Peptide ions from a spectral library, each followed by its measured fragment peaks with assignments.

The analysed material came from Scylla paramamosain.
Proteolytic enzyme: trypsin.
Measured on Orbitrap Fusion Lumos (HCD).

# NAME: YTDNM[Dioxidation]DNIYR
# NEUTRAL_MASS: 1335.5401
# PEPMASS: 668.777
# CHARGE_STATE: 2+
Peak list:
MZ 102.055; int 28
MZ 110.071; int 205
MZ 112.051; int 37
MZ 112.087; int 26; id immonium R-NH3
MZ 119.049; int 30
MZ 120.081; int 191
MZ 127.087; int 68
MZ 129.102; int 132
MZ 130.086; int 77
MZ 136.076; int 999; id immonium Y
MZ 147.113; int 84
MZ 158.092; int 48; id y1-NH3
MZ 169.097; int 27
MZ 171.076; int 31
MZ 175.119; int 237; id y1
MZ 178.305; int 102
MZ 187.108; int 34
MZ 192.102; int 196
MZ 203.066; int 42
MZ 213.087; int 26
MZ 217.082; int 30; id TD internal
MZ 235.119; int 29
MZ 237.123; int 100; id a2
MZ 247.107; int 29; id b2-H2O
MZ 257.140; int 41
MZ 278.113; int 92
MZ 283.144; int 35
MZ 285.135; int 48
MZ 321.155; int 42; id y2-NH3
MZ 324.166; int 37
MZ 327.130; int 28
MZ 338.182; int 97; id y2
MZ 341.194; int 50
MZ 393.107; int 45; id DNM[Dioxidation] internal
MZ 417.220; int 55
MZ 451.266; int 38; id y3
MZ 456.748; int 38
MZ 553.272; int 135
MZ 565.309; int 155; id y4
MZ 572.304; int 37
MZ 610.330; int 26
MZ 652.353; int 40
MZ 672.306; int 25
MZ 680.336; int 57; id y5
MZ 700.340; int 26
MZ 738.387; int 51
MZ 766.383; int 28
MZ 784.394; int 102
MZ 814.384; int 38
MZ 815.436; int 31
MZ 843.365; int 67; id y6
MZ 894.478; int 35
MZ 895.461; int 64
MZ 912.488; int 444
MZ 940.381; int 36; id y7-NH3
MZ 945.414; int 28
MZ 957.408; int 169; id y7
MZ 977.446; int 115
MZ 1055.410; int 26; id y8-NH3
MZ 1059.557; int 75
MZ 1072.435; int 188; id y8
MZ 1091.490; int 89
MZ 1162.562; int 57
MZ 1173.483; int 89; id y9
Estimated confidence: probable

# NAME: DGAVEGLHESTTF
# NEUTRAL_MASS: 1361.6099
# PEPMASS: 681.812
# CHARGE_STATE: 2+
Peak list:
MZ 110.071; int 595; id immonium H
MZ 120.081; int 537; id immonium F
MZ 127.087; int 50
MZ 129.102; int 49
MZ 136.076; int 438
MZ 143.118; int 161; id AV-CO internal
MZ 145.061; int 178; id a2
MZ 146.060; int 49
MZ 156.029; int 64
MZ 166.086; int 357; id y1
MZ 171.113; int 92; id AV internal
MZ 173.056; int 999; id b2
MZ 175.119; int 94
MZ 178.305; int 140
MZ 187.071; int 66; id EG internal
MZ 199.071; int 170
MZ 201.123; int 93; id VE-CO internal
MZ 207.113; int 44
MZ 216.098; int 128; id a3
MZ 229.118; int 67; id VE internal
MZ 239.114; int 93; id HE-CO internal
MZ 244.093; int 898; id b3
MZ 249.098; int 88; id HE-H2O internal
MZ 251.150; int 79; id LH internal
MZ 253.093; int 104
MZ 267.109; int 315; id HE internal
MZ 267.134; int 149; id y2
MZ 283.144; int 69
MZ 286.140; int 53; id VEG internal
MZ 290.161; int 100
MZ 302.098; int 72
MZ 308.172; int 189; id GLH internal
MZ 336.130; int 71; id HES-H2O internal
MZ 343.161; int 62; id b4
MZ 348.166; int 57
MZ 354.141; int 75; id HES internal
MZ 366.177; int 59
MZ 380.192; int 49; id LHE internal
MZ 391.209; int 132
MZ 409.219; int 160
MZ 419.168; int 61
MZ 419.204; int 146
MZ 437.180; int 57
MZ 437.214; int 355; id EGLH internal
MZ 508.287; int 64
MZ 520.251; int 59
MZ 524.246; int 72
MZ 536.282; int 80
MZ 538.261; int 92
MZ 548.246; int 132
MZ 566.256; int 167
MZ 589.272; int 51
MZ 607.283; int 71
MZ 635.277; int 74
MZ 653.288; int 73
MZ 665.324; int 74
MZ 690.320; int 48
MZ 718.315; int 73
MZ 721.315; int 76; id y6
MZ 736.324; int 52
MZ 751.372; int 46; id a8
MZ 779.368; int 95; id b8
MZ 908.408; int 77; id b9
MZ 995.443; int 48; id b10
Estimated confidence: confident

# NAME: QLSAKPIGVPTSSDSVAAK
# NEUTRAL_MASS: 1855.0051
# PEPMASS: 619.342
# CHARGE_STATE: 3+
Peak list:
MZ 101.071; int 130; id a1
MZ 110.071; int 489
MZ 120.081; int 201
MZ 127.087; int 160
MZ 129.102; int 999; id y1-H2O
MZ 130.086; int 159; id y1-NH3
MZ 136.076; int 395
MZ 147.113; int 296; id y1
MZ 169.134; int 115; id VP-CO internal
MZ 171.113; int 458; id IG internal
MZ 175.119; int 384
MZ 181.097; int 129; id PT-H2O internal
MZ 183.149; int 524; id PI-CO internal
MZ 196.144; int 338
MZ 197.128; int 438; id VP internal
MZ 199.108; int 257; id PT internal
MZ 200.139; int 162; id y2-H2O
MZ 201.123; int 127; id y2-NH3
MZ 211.144; int 203; id PI internal
MZ 214.155; int 441; id a2
MZ 218.150; int 260; id y2
MZ 224.139; int 226; id b2-H2O
MZ 242.150; int 187; id b2
MZ 268.129; int 166
MZ 268.166; int 455; id PIG internal
MZ 279.134; int 108
MZ 289.187; int 515; id y3
MZ 311.171; int 159; id b3-H2O
MZ 312.156; int 158; id b3-NH3
MZ 339.239; int 428; id KPI internal
MZ 346.726; int 113
MZ 351.239; int 141
MZ 365.182; int 110
MZ 367.234; int 451; id PIGV internal
MZ 382.209; int 169; id b4-H2O
MZ 388.256; int 139; id y4
MZ 396.261; int 204; id KPIG internal
MZ 424.771; int 258
MZ 450.307; int 154
MZ 458.188; int 140
MZ 475.287; int 332; id y5
MZ 481.743; int 208; id y10++
MZ 488.198; int 306; id PTSSD internal
MZ 495.329; int 460
MZ 506.236; int 136
MZ 510.303; int 234; id b5-H2O
MZ 554.330; int 149
MZ 557.220; int 151
MZ 575.230; int 157; id PTSSDS internal
MZ 590.314; int 124; id y6
MZ 646.304; int 143
MZ 653.398; int 208
MZ 656.288; int 178
MZ 674.298; int 122
MZ 677.346; int 281; id y7
MZ 745.336; int 104
MZ 764.378; int 893; id y8
MZ 777.461; int 105; id b8-H2O
MZ 778.445; int 200; id b8-NH3
MZ 865.426; int 882; id y9
MZ 875.411; int 220
MZ 876.530; int 204; id b9-H2O
MZ 944.469; int 178; id y10-H2O
MZ 962.479; int 941; id y10
Estimated confidence: confident

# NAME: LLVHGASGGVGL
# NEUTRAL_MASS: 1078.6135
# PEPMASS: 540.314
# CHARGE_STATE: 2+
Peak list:
MZ 110.071; int 999; id immonium H
MZ 112.087; int 126
MZ 115.087; int 127
MZ 120.081; int 544
MZ 127.087; int 873
MZ 129.102; int 437
MZ 132.102; int 554; id y1
MZ 136.076; int 523
MZ 141.102; int 143
MZ 143.118; int 692
MZ 156.077; int 160
MZ 157.097; int 177
MZ 166.053; int 396
MZ 166.086; int 168
MZ 169.097; int 161
MZ 169.134; int 161
MZ 171.113; int 147; id y2-H2O
MZ 173.128; int 367
MZ 175.119; int 499
MZ 178.302; int 276
MZ 182.081; int 315
MZ 189.123; int 740; id y2
MZ 197.128; int 155
MZ 199.180; int 153; id a2
MZ 200.049; int 191
MZ 200.103; int 172
MZ 201.123; int 253
MZ 226.118; int 192
MZ 227.176; int 173; id b2
MZ 237.135; int 210
MZ 242.114; int 133
MZ 251.150; int 137
MZ 253.093; int 154
MZ 254.161; int 216
MZ 263.139; int 413
MZ 268.166; int 260
MZ 270.109; int 438
MZ 270.145; int 188
MZ 285.192; int 268
MZ 287.135; int 167
MZ 366.177; int 148
MZ 463.302; int 170; id b4
MZ 467.200; int 231
MZ 481.240; int 235
MZ 498.267; int 419
MZ 520.323; int 162; id b5
MZ 538.272; int 150
MZ 566.268; int 168
MZ 569.304; int 390
MZ 591.361; int 196; id b6
MZ 660.345; int 128
MZ 660.847; int 646
MZ 664.340; int 129
MZ 679.353; int 187
MZ 682.388; int 619
MZ 709.374; int 262
MZ 709.875; int 457
MZ 753.391; int 225
MZ 764.440; int 162; id a9
MZ 792.435; int 873; id b9
MZ 795.471; int 812
MZ 863.509; int 150
MZ 1066.530; int 189
MZ 1067.534; int 534
Estimated confidence: confident